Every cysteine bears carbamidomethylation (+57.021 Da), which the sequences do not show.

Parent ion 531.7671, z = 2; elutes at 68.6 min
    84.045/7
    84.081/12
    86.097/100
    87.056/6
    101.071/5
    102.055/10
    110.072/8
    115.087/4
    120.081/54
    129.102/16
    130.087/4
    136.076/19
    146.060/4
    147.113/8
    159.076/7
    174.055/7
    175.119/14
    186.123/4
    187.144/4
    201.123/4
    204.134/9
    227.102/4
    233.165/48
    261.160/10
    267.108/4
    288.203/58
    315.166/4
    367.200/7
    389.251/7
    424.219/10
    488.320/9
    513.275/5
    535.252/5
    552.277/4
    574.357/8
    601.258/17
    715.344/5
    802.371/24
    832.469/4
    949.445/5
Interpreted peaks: {"imm L/I": 86.097, "imm F": 120.081, "a2": 233.165, "y7": 802.371, "imm Y": 136.076, "y1-H2O": 129.102, "imm K-NH3": 84.081, "y4": 424.219, "b2": 261.160, "y2": 204.134, "y1": 147.113, "y3": 367.200, "imm Q-NH3": 84.045, "y6": 715.344, "y5-NH3": 535.252, "imm Q": 101.071, "y8": 949.445, "y1-NH3": 130.087, "y5": 552.277, "y2-H2O": 186.123}
Ranked matches: {"LFSYQGYGK": 0.99}
Error: +1.4 ppm; Share of listed intensity explained: 66%; Cleavages seen: 8 of 8; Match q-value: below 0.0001; Taxon: Nematostella vectensis; Precursor neutral mass: 1061.520 Da

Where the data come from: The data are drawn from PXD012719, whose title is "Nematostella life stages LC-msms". Sampled organism(s): Nematostella vectensis. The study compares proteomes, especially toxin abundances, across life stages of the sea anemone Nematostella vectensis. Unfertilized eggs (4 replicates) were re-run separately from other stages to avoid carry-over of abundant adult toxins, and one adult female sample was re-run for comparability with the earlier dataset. Digestion enzyme: trypsin. Spectra from Q Exactive, fragmentation method HCD.